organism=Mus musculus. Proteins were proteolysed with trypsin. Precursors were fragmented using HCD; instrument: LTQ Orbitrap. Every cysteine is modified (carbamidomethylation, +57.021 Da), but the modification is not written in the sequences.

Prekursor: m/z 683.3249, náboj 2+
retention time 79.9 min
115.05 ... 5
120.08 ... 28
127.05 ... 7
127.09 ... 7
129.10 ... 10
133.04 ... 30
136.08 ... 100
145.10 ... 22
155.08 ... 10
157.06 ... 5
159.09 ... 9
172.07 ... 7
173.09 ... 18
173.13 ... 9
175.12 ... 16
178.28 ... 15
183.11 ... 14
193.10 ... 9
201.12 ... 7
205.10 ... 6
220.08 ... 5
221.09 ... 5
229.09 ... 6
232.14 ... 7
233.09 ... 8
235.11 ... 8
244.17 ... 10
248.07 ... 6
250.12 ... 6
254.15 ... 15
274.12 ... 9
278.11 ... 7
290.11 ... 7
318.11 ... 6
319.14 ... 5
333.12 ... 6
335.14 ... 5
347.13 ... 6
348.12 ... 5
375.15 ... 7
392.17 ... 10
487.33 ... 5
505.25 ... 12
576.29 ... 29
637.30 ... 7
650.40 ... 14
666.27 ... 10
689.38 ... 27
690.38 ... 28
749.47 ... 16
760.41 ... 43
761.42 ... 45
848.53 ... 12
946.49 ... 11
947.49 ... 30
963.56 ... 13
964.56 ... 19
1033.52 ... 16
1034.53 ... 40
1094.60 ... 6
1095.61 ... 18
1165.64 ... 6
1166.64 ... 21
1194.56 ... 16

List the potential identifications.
{"TACSWALALCGR": "firm"}

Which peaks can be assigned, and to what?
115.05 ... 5 [?]
120.08 ... 28 [?]
127.05 ... 7 [?]
127.09 ... 7 [?]
129.10 ... 10 [?]
133.04 ... 30 [immonium C(cam)]
136.08 ... 100 [?]
145.10 ... 22 [a2+]
155.08 ... 10 [b2-H2O+]
157.06 ... 5 [?]
159.09 ... 9 [immonium W]
172.07 ... 7 [?]
173.09 ... 18 [b2+]
173.13 ... 9 [?]
175.12 ... 16 [y1+]
178.28 ... 15 [?]
183.11 ... 14 [?]
193.10 ... 9 [?]
201.12 ... 7 [?]
205.10 ... 6 [?]
220.08 ... 5 [?]
221.09 ... 5 [?]
229.09 ... 6 [?]
232.14 ... 7 [y2+]
233.09 ... 8 [?]
235.11 ... 8 [?]
244.17 ... 10 [?]
248.07 ... 6 [?]
250.12 ... 6 [?]
254.15 ... 15 [?]
274.12 ... 9 [?]
278.11 ... 7 [?]
290.11 ... 7 [?]
318.11 ... 6 [?]
319.14 ... 5 [?]
333.12 ... 6 [b3+]
335.14 ... 5 [?]
347.13 ... 6 [?]
348.12 ... 5 [?]
375.15 ... 7 [y3-NH3+]
392.17 ... 10 [y3+]
487.33 ... 5 [?]
505.25 ... 12 [y4+]
576.29 ... 29 [y5+]
637.30 ... 7 [?]
650.40 ... 14 [?]
666.27 ... 10 [?]
689.38 ... 27 [y6+]
690.38 ... 28 [?]
749.47 ... 16 [?]
760.41 ... 43 [y7+]
761.42 ... 45 [?]
848.53 ... 12 [?]
946.49 ... 11 [y8+]
947.49 ... 30 [?]
963.56 ... 13 [?]
964.56 ... 19 [?]
1033.52 ... 16 [y9+]
1034.53 ... 40 [?]
1094.60 ... 6 [?]
1095.61 ... 18 [?]
1165.64 ... 6 [?]
1166.64 ... 21 [?]
1194.56 ... 16 [?]

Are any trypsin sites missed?
The peptide contains none.

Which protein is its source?
Aladin (Aaas, P58742), residues 109 to 120.

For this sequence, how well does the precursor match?
From the calculated m/z, 683.3237, an error of +1.7 ppm follows.